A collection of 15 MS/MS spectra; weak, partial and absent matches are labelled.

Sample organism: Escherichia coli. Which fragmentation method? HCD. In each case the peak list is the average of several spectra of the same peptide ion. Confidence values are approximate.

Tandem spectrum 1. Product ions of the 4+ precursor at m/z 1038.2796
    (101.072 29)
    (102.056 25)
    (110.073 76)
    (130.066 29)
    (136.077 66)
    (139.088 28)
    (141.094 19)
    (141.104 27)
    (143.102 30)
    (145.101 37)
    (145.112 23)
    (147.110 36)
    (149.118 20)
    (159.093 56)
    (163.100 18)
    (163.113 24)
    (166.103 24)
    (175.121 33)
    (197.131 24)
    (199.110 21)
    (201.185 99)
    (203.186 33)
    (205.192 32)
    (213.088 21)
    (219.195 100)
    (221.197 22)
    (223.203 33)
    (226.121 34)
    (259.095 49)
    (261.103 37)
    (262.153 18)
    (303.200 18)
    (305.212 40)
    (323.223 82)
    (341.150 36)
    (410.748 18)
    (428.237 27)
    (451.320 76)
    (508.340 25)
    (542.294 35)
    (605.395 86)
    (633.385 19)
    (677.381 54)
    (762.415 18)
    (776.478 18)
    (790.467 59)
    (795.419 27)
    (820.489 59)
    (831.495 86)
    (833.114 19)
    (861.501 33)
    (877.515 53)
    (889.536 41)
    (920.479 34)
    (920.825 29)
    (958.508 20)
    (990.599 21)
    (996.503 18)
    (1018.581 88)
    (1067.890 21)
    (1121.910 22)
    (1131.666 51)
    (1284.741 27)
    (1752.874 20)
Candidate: (itraq8)-GSVELVEIPTN(deam)DETNDNIVAYWTPDQLPEPGK(itraq8)
ID confidence: 30%
Next best: (itraq8)-GSVELVEIPTNDETNDN(deam)IVAYWTPDQLPEPGK(itraq8), 30%; (itraq8)-GSVELVEIPTNDETN(deam)DNIVAYWTPDQLPEPGK(itraq8), 30%
The fragments leave the site open.
Source protein: Glucans biosynthesis protein G (mdoG, P33136) | Position in protein: 346-377
Peak annotations (top candidate):
* 1018.581 = b7
* 831.495 = y5
* 605.395 = y3
* 451.320 = y1
* 136.077 = Imm-Y
* 790.467 = b5
* 159.093 = Imm-W
* 677.381 = b4
* 1131.666 = b8
* 889.536 = b6
* 305.212 = intact tag
* 341.150 = internal-PDQ
* 101.072 = Imm-Q
* 508.340 = y2
* 102.056 = Imm-E
* 303.200 = y3++

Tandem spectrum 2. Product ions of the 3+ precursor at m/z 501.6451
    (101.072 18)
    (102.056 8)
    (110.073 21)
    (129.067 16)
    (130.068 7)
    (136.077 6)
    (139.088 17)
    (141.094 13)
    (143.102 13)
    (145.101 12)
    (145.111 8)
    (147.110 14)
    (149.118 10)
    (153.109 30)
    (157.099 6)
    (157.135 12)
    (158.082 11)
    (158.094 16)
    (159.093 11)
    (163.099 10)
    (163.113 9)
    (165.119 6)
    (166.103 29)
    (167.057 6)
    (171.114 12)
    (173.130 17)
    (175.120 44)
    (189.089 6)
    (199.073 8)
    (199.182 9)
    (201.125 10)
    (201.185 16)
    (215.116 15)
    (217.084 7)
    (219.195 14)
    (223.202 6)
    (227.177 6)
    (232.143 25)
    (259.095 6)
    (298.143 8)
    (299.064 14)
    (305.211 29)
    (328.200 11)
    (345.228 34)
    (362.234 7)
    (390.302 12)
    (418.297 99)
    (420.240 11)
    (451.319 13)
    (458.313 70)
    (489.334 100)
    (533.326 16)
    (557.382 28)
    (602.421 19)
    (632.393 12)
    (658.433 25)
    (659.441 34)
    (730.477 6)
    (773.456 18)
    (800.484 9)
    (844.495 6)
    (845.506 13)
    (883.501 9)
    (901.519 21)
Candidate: (itraq8)-IALGADTVLLGR
ID confidence: 99%
Next best: -
Source protein: L-lactate dehydrogenase (lldD, P33232) | Position in protein: 319-330 | Stretches of unproven order: none
Peak annotations:
* 489.334 = b2
* 418.297 = b1
* 458.313 = y4
* 175.120 = y1
* 659.441 = b4
* 345.228 = y3
* 305.211 = intact tag
* 557.382 = y5
* 658.433 = y6
* 232.143 = y2
* 901.519 = y9
* 602.421 = b3
* 773.456 = y7
* 101.072 = internal-GA-CO
* 173.130 = internal-TV-CO
* 129.067 = internal-GA
* 158.094 = y1-NH3
* 215.116 = y2-NH3
* 845.506 = b6
* 171.114 = internal-LG
* 390.302 = a1
* 328.200 = y3-NH3
* 201.125 = internal-TV
* 883.501 = y9-H2O
* 199.182 = internal-LL-CO
* 199.073 = internal-DT-H2O
* 217.084 = internal-DT
* 844.495 = y8
* 227.177 = internal-LL
* 730.477 = b5
* 189.089 = internal-DT-CO

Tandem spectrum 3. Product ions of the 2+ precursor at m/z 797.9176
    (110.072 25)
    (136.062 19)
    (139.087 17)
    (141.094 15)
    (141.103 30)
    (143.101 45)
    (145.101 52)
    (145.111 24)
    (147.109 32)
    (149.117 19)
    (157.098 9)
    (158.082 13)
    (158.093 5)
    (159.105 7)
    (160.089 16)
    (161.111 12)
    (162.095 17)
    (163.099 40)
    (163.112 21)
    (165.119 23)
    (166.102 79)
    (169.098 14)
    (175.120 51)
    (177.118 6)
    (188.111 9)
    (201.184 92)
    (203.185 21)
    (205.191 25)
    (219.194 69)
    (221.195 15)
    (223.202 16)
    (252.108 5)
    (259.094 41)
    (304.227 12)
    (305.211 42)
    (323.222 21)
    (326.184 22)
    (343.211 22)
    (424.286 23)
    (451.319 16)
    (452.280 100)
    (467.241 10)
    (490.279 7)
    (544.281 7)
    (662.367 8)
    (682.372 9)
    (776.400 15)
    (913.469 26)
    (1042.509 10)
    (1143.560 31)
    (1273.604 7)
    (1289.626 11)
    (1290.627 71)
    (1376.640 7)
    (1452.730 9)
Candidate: (itraq8)-FTEHNATFPAR
ID confidence: 99%
Next best: -
Source protein: 2-iminobutanoate/2-iminopropanoate deaminase (ridA, P0AF93) | Position in protein: 95-105 | Stretches of unproven order: A6-T7, P9-A10
Peak annotations:
* 452.280 = b1
* 175.120 = y1
* 305.211 = intact tag
* 1143.560 = y10
* 913.469 = y8
* 110.072 = Imm-H
* 424.286 = a1
* 343.211 = y3
* 326.184 = y3-NH3
* 776.400 = y7
* 1042.509 = y9
* 467.241 = b5++
* 682.372 = b3
* 662.367 = y6
* 544.281 = b7-H2O++
* 490.279 = y4
* 158.093 = y1-NH3

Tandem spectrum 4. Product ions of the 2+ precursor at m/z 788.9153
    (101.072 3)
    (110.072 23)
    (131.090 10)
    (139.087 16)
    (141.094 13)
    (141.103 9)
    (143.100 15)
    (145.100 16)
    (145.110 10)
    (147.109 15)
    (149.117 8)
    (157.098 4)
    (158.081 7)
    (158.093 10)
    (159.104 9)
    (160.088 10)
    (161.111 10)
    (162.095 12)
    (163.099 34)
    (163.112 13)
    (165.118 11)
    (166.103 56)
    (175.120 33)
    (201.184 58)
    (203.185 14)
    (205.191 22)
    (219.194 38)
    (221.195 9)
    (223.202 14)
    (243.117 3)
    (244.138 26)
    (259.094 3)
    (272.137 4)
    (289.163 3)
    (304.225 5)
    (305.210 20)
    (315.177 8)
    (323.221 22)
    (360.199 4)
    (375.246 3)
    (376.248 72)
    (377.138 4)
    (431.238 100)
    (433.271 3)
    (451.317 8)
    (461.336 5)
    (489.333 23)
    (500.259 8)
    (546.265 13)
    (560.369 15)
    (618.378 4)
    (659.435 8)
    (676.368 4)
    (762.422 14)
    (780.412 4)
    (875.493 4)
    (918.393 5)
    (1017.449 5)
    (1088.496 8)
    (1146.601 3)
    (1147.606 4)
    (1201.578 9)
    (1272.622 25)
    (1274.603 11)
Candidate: (itraq8)-ALAVNEEN(deam)AAGGR
ID confidence: 99%
Next best: -
Stretches of unproven order: N5-E7
Peak annotations:
* 431.238 = y5
* 376.248 = b1
* 175.120 = y1
* 489.333 = b2
* 305.210 = intact tag
* 560.369 = b3
* 546.265 = y6
* 158.093 = y1-NH3
* 1201.578 = y12
* 1088.496 = y11
* 659.435 = b4
* 461.336 = a2
* 1017.449 = y10
* 918.393 = y9
* 1147.606 = b8 M+1
* 360.199 = y4
* 780.412 = p-NH3++
* 272.137 = y3-NH3
* 289.163 = y3
* 1146.601 = b8

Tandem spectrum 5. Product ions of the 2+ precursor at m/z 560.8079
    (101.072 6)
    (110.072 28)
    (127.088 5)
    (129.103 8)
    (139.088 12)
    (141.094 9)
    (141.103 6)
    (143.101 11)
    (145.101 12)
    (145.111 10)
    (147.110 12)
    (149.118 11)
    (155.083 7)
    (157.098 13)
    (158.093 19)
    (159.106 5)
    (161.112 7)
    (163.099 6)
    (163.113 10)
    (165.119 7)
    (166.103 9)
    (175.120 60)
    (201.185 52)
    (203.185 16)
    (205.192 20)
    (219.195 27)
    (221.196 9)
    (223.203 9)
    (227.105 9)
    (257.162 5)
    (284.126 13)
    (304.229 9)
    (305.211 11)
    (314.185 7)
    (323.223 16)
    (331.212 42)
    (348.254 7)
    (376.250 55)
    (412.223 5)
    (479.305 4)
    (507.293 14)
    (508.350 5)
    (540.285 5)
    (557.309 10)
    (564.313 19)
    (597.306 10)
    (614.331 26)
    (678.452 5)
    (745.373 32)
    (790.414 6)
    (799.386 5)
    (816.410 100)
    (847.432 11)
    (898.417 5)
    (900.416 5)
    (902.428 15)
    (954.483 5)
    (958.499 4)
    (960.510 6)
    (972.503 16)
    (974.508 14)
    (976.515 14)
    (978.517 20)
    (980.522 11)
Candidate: (itraq8)-AMGPEGVR
ID confidence: 99%
Next best: -
Source protein: Enoyl-[acyl-carrier-protein] reductase [NADH] FabI (fabI, P0AEK4) | Position in protein: 176-183 | Stretches of unproven order: P4-E5
Peak annotations:
* 175.120 = y1
* 376.250 = b1
* 331.212 = y3
* 745.373 = y7
* 614.331 = y6
* 564.313 = b3
* 158.093 = y1-NH3
* 507.293 = b2
* 284.126 = internal-GPE
* 305.211 = intact tag
* 847.432 = b6
* 557.309 = y5
* 597.306 = y6-NH3
* 314.185 = y3-NH3
* 348.254 = a1
* 790.414 = b5
* 540.285 = y5-NH3
* 257.162 = y2-NH3
* 479.305 = a2

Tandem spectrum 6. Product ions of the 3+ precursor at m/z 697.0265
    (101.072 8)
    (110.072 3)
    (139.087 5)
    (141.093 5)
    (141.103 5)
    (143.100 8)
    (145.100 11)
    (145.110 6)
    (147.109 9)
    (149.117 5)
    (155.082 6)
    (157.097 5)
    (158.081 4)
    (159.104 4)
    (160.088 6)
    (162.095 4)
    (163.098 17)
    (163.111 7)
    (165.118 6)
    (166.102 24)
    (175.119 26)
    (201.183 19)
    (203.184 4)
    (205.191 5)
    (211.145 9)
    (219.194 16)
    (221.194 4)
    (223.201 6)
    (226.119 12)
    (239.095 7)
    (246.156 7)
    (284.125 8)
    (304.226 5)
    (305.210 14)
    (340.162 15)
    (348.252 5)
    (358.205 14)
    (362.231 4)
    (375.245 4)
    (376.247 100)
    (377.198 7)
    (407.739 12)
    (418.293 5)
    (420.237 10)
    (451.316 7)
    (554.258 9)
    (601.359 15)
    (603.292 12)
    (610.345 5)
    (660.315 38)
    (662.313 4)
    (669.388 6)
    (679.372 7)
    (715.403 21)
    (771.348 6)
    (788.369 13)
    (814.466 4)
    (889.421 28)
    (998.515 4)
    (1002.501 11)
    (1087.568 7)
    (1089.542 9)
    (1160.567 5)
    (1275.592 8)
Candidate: (itraq8)-APQNVDSALTQGPEMAR
ID confidence: 99%
Next best: -
Source protein: Soluble lytic murein transglycosylase (slt, P0AGC3) | Position in protein: 398-414 | Stretches of unproven order: P2-Q3, S7-A8, P13-E14
Peak annotations:
* 376.247 = b1
* 660.315 = y6
* 889.421 = y8
* 175.119 = y1
* 715.403 = b4
* 340.162 = internal-PQN
* 601.359 = b3
* 305.210 = intact tag
* 788.369 = y7
* 226.119 = internal-PQ
* 603.292 = y5
* 1002.501 = y9
* 554.258 = internal-PQNVD
* 284.125 = internal-GPE
* 1275.592 = y12
* 101.072 = Imm-Q
* 377.198 = y3
* 1087.568 = b8
* 246.156 = y2
* 771.348 = y7-NH3
* 155.082 = internal-GP
* 1160.567 = y11
* 348.252 = a1
* 814.466 = b5
* 998.515 = b7-H2O

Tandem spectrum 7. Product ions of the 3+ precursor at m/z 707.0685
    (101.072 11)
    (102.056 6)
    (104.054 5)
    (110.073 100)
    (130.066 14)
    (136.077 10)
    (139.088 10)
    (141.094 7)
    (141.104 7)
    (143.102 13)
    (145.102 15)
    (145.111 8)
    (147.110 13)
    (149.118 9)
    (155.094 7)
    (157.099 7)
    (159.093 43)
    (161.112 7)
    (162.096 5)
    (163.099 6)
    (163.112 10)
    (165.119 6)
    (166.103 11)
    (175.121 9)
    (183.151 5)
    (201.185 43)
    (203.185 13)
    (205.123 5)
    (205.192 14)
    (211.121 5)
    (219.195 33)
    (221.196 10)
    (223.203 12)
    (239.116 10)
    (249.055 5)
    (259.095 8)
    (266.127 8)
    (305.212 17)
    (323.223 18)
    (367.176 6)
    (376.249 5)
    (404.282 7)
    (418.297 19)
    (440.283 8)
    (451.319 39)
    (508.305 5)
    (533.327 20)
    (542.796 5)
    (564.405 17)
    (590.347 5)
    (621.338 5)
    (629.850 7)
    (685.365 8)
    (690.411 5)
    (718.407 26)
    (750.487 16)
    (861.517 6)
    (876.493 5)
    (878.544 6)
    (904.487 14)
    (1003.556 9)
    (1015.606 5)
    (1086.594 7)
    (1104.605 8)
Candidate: (itraq8)-IDGQWVTHQWLK(itraq8)
ID confidence: 99%
Next best: -
Source protein: 2,3,4,5-tetrahydropyridine-2,6-dicarboxylate N-succinyltransferase (dapD, P0A9D8) | Position in protein: 49-60 | Stretches of unproven order: none
Peak annotations:
* 110.073 = Imm-H
* 159.093 = Imm-W
* 451.319 = y1
* 718.407 = b4
* 533.327 = b2
* 418.297 = b1
* 305.212 = intact tag
* 564.405 = y2
* 750.487 = y3
* 904.487 = b5
* 101.072 = Imm-Q
* 239.116 = internal-TH
* 1003.556 = b6
* 266.127 = internal-HQ
* 685.365 = b9++
* 1104.605 = b7
* 1086.594 = b7-H2O
* 878.544 = y4
* 367.176 = internal-THQ
* 861.517 = y4-NH3
* 211.121 = internal-TH-CO
* 508.305 = y5++
* 876.493 = a5
* 590.347 = b3
* 1015.606 = y5
* 621.338 = b8++
* 690.411 = a4

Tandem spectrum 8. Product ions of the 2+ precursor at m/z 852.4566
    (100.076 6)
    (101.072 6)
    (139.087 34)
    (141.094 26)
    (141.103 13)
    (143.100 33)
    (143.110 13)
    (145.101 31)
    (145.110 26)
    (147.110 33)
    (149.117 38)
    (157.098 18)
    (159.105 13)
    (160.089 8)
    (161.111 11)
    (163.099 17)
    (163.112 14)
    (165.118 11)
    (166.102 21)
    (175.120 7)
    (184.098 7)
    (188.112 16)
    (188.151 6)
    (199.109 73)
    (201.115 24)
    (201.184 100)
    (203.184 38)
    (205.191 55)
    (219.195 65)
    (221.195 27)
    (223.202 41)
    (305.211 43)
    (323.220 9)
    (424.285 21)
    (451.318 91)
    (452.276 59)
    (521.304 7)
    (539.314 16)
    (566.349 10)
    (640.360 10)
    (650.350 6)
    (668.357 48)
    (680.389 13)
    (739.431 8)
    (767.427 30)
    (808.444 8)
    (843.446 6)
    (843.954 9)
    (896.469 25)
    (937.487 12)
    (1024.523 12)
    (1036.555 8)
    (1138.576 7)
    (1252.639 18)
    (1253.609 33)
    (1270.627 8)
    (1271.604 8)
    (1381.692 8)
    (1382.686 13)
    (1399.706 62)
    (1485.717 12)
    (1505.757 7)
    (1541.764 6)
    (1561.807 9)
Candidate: (itraq8)-FSEVEQNDK(itraq8)
ID confidence: 99%
Next best: -
Source protein: Formate dehydrogenase-O iron-sulfur subunit (fdoH, P0AAJ5) | Position in protein: 82-90 | Stretches of unproven order: none
Peak annotations:
* 451.318 = y1
* 452.276 = b1
* 668.357 = b3
* 305.211 = intact tag
* 1253.609 = b8
* 767.427 = b4
* 896.469 = b5
* 424.285 = a1
* 1252.639 = y8
* 539.314 = b2
* 680.389 = y3
* 1024.523 = b6
* 937.487 = y5
* 640.360 = a3
* 566.349 = y2
* 843.954 = p-NH3++
* 808.444 = y4
* 739.431 = a4
* 1036.555 = y6
* 521.304 = b2-H2O
* 1138.576 = b7
* 650.350 = b3-H2O
* 101.072 = Imm-Q
* 843.446 = p-H2O++

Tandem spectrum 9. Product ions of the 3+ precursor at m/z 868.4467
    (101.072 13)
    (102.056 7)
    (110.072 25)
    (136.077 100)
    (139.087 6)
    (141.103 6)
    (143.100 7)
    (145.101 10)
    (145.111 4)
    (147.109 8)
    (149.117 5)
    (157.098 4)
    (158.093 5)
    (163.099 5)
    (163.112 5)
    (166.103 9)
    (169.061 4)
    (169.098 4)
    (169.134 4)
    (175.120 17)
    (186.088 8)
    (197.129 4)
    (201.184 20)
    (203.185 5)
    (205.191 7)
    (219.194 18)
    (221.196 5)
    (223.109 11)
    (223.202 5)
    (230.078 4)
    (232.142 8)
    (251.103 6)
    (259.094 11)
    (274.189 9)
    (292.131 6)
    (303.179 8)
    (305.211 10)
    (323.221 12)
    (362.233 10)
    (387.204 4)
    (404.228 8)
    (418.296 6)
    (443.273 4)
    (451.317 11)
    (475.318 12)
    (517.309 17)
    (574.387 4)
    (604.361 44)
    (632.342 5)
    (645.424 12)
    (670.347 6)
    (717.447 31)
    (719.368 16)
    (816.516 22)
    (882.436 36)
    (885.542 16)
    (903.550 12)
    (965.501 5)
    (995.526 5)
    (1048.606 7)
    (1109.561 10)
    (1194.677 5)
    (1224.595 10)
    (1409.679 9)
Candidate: (itraq8)-GIEIVSYQGQDNIYSDLTAGR
ID confidence: 99%
Next best: -
Source protein: Histidine-binding periplasmic protein (hisJ, P0AEU0) | Position in protein: 156-176 | Stretches of unproven order: Y7-Q8, G9-Q10
Peak annotations:
* 136.077 = Imm-Y
* 604.361 = b3
* 882.436 = y8
* 717.447 = b4
* 816.516 = b5
* 175.120 = y1
* 517.309 = y5
* 719.368 = y7
* 885.542 = b6-H2O
* 101.072 = Imm-Q
* 475.318 = b2
* 903.550 = b6
* 223.109 = internal-SY-CO
* 305.211 = intact tag
* 362.233 = b1
* 1109.561 = y10
* 1224.595 = y11
* 1409.679 = y13
* 232.142 = y2
* 303.179 = y3
* 186.088 = internal-QG
* 404.228 = y4
* 102.056 = Imm-E
* 1048.606 = b7-H2O
* 292.131 = internal-YQ
* 251.103 = internal-SY
* 158.093 = y1-NH3
* 1194.677 = b8
* 995.526 = y9
* 632.342 = y6
* 387.204 = y4-NH3
* 230.078 = internal-DN

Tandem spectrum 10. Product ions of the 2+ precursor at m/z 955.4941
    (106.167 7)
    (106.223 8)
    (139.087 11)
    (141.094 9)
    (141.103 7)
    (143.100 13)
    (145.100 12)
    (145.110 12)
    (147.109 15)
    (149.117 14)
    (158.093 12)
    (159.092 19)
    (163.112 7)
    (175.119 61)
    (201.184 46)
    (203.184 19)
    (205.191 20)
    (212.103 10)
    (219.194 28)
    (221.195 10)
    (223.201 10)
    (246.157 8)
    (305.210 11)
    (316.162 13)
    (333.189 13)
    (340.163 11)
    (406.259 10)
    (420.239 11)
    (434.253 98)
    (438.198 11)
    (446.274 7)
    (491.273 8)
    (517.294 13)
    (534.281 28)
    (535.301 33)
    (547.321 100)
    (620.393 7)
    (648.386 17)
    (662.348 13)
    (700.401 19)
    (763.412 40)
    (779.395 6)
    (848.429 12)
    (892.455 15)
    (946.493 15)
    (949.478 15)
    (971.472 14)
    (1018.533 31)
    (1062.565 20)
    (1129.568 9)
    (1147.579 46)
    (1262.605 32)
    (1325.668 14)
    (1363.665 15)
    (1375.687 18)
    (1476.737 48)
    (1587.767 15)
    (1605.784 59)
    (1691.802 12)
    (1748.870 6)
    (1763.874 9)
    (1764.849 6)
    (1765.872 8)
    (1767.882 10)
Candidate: (itraq8)-ETIDEGLWDTLSAR
ID confidence: 99%
Next best: -
Source protein: Glucose-6-phosphate 1-dehydrogenase (zwf, P0AC53) | Position in protein: 72-85 | Stretches of unproven order: none
Peak annotations:
* 547.321 = y5
* 434.253 = b1
* 175.119 = y1
* 1476.737 = y13
* 1147.579 = y10
* 763.412 = b4
* 535.301 = b2
* 1262.605 = y11
* 1018.533 = y9
* 1062.565 = b7
* 159.092 = Imm-W
* 1375.687 = y12
* 648.386 = b3
* 1363.665 = b9
* 892.455 = b5
* 946.493 = p-H2O++
* 949.478 = b6
* 316.162 = y3-NH3
* 662.348 = y6
* 333.189 = y3
* 517.294 = b2-H2O
* 158.093 = y1-NH3
* 848.429 = y7
* 305.210 = intact tag
* 406.259 = a1
* 1129.568 = y10-H2O
* 246.157 = y2
* 446.274 = y4
* 620.393 = a3

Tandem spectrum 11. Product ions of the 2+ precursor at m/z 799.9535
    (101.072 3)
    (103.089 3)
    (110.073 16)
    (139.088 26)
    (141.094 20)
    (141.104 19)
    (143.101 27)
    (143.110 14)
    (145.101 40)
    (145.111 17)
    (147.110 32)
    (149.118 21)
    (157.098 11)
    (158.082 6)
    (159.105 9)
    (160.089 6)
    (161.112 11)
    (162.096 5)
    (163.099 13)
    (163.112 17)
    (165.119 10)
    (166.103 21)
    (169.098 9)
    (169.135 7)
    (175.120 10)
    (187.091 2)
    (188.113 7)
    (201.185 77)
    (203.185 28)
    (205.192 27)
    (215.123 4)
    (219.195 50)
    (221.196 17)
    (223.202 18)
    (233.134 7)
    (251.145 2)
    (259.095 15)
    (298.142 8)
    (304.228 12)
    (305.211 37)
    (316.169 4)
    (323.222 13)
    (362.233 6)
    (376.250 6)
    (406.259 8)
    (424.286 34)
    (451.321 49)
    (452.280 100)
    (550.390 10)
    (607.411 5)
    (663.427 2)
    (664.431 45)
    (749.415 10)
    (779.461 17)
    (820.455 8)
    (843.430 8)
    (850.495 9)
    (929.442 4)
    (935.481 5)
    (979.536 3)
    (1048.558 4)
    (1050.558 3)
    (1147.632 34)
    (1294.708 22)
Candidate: (itraq8)-FPAEAN(deam)GGVK(itraq8)
ID confidence: 99%
Next best: -
Source protein: KHG/KDPG aldolase (eda, P0A955) | Position in protein: 135-144 | Stretches of unproven order: P2-A3
Peak annotations:
* 452.280 = b1
* 451.321 = y1
* 664.431 = y4
* 305.211 = intact tag
* 424.286 = a1
* 1147.632 = y9
* 779.461 = y5
* 749.415 = b4
* 550.390 = y2
* 850.495 = y6
* 820.455 = b5
* 298.142 = internal-PAE
* 935.481 = b6
* 607.411 = y3
* 979.536 = y7

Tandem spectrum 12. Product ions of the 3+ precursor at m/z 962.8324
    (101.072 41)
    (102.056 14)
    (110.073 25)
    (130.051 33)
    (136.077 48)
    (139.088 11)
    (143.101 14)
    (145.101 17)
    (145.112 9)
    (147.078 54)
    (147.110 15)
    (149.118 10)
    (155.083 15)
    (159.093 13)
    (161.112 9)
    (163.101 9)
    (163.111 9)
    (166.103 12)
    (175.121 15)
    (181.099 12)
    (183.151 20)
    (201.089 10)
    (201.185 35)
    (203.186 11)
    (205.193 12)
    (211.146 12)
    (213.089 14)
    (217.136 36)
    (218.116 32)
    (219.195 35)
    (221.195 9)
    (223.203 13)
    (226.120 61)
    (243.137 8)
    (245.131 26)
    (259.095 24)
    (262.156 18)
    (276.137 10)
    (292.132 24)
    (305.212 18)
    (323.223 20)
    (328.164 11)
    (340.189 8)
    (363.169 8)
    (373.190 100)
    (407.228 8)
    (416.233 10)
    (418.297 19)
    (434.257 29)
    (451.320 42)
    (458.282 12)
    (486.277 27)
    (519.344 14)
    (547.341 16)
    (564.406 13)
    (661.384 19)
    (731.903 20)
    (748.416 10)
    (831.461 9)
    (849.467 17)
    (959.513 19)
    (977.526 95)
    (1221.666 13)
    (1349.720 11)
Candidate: (itraq8)-ELNSTQPFQLLETSPQFIYQAQ
ID confidence: 90%
Next best: -
Source protein: Membrane protein insertase YidC (yidC, P25714) | Position in protein: 90-111 | Stretches of unproven order: P7-F8, L10-Q20
Peak annotations:
* 373.190 = internal-QPF
* 977.526 = b6
* 147.078 = y1
* 136.077 = Imm-Y
* 101.072 = Imm-Q
* 130.051 = y1-NH3
* 218.116 = y2
* 434.257 = b1
* 486.277 = internal-PFQL
* 959.513 = b6-H2O
* 661.384 = b3
* 305.212 = intact tag
* 849.467 = b5
* 547.341 = b2
* 519.344 = a2
* 102.056 = Imm-E
* 1221.666 = b8
* 1349.720 = b9
* 328.164 = y3-H2O
* 748.416 = b4
* 201.089 = y2-NH3
* 831.461 = b5-H2O
* 363.169 = internal-YQA

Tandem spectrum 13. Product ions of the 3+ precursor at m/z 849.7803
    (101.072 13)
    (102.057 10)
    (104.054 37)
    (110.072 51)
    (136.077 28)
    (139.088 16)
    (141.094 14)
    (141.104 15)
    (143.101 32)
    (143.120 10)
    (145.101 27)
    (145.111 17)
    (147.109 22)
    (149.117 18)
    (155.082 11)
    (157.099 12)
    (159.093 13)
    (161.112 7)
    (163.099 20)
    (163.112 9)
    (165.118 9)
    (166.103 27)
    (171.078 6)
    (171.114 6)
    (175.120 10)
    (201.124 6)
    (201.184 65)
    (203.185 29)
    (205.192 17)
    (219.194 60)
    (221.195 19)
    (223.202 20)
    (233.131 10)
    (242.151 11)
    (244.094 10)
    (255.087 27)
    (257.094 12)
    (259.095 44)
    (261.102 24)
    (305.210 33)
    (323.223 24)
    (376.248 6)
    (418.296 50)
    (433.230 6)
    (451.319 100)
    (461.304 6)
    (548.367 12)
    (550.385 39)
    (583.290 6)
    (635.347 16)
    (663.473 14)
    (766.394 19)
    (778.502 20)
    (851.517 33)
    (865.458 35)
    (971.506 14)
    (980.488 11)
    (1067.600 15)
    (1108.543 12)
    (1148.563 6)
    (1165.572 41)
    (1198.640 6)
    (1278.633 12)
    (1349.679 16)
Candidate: (itraq8)-IGC(cam)MVN(deam)GAGLAMGTMDIVK(itraq8)
ID confidence: 99%
Next best: -
Source protein: Succinate--CoA ligase [ADP-forming] subunit beta (sucC, P0A836) | Position in protein: 259-277 | Stretches of unproven order: G2-C3, G7-A8, G13-M15
Peak annotations:
* 451.319 = y1
* 418.296 = b1
* 1165.572 = b9
* 550.385 = y2
* 104.054 = Imm-M
* 865.458 = b5
* 305.210 = intact tag
* 778.502 = y4
* 766.394 = b4
* 1349.679 = b11
* 635.347 = b3
* 1067.600 = y7
* 663.473 = y3
* 1108.543 = b8
* 1278.633 = b10
* 980.488 = b6
* 242.151 = internal-AGL
* 244.094 = internal-N(deam)GA
* 1198.640 = y8
* 1148.563 = b9-NH3

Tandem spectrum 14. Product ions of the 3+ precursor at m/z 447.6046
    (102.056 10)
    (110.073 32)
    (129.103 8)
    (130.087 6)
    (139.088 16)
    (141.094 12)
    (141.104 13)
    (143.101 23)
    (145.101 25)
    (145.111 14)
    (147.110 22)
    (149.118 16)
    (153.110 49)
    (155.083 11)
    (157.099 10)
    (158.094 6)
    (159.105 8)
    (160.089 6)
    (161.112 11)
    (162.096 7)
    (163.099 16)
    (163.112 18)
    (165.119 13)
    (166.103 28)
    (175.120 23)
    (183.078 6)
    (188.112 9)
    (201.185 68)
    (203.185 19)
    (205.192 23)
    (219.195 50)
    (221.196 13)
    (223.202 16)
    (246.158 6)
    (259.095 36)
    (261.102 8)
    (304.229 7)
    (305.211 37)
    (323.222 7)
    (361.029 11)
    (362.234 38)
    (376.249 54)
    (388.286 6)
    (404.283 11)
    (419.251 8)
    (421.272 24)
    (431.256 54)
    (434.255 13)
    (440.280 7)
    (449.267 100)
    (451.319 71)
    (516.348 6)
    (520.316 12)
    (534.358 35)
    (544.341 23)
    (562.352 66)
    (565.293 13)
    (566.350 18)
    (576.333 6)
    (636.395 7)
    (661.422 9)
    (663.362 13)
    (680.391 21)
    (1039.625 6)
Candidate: (itraq8)-GSLVNDK(itraq8)
ID confidence: 99%
Next best: -
Source protein: Alanine--tRNA ligase (alaS, P00957) | Position in protein: 586-592 | Stretches of unproven order: none
Peak annotations:
* 449.267 = b2
* 451.319 = y1
* 562.352 = b3
* 431.256 = b2-H2O
* 362.234 = b1
* 305.211 = intact tag
* 534.358 = a3
* 421.272 = a2
* 544.341 = b3-H2O
* 680.391 = y3
* 566.350 = y2
* 663.362 = y3-NH3
* 661.422 = b4

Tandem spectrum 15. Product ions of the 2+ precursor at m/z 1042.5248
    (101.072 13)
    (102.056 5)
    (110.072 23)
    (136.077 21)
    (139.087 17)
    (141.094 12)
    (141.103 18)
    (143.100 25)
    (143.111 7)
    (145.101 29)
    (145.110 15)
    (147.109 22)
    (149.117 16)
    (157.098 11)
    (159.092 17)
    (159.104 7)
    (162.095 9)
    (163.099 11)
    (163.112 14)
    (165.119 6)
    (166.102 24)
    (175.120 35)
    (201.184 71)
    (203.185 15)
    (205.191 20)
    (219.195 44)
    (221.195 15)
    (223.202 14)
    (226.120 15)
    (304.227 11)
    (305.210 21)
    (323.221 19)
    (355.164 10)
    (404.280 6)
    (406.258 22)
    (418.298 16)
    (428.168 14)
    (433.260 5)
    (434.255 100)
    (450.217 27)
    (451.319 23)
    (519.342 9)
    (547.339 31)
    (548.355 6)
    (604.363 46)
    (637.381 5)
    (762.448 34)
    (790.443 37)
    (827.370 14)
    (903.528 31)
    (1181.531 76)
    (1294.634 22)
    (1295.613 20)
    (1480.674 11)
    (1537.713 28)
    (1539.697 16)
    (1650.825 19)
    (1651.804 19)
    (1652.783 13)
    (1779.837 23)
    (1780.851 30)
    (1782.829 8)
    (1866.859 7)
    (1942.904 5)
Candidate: (itraq8)-ELGWLPQETFESGMR
ID confidence: 99%
Next best: -
Source protein: dTDP-glucose 4,6-dehydratase 2 (rffG, P27830) | Position in protein: 311-325 | Stretches of unproven order: P6-E8, T9-E11, S12-M14
Peak annotations:
* 434.255 = b1
* 1181.531 = y10
* 604.363 = b3
* 790.443 = b4
* 175.120 = y1
* 762.448 = a4
* 903.528 = b5
* 547.339 = b2
* 1537.713 = y13
* 450.217 = y4
* 406.258 = a1
* 1294.634 = y11
* 305.210 = intact tag
* 1650.825 = y14
* 1651.804 = y14 M+1
* 159.092 = Imm-W
* 827.370 = y7
* 101.072 = Imm-Q
* 1652.783 = y14 M+2
* 1480.674 = y12
* 355.164 = internal-PQE
* 519.342 = a2
* 102.056 = Imm-E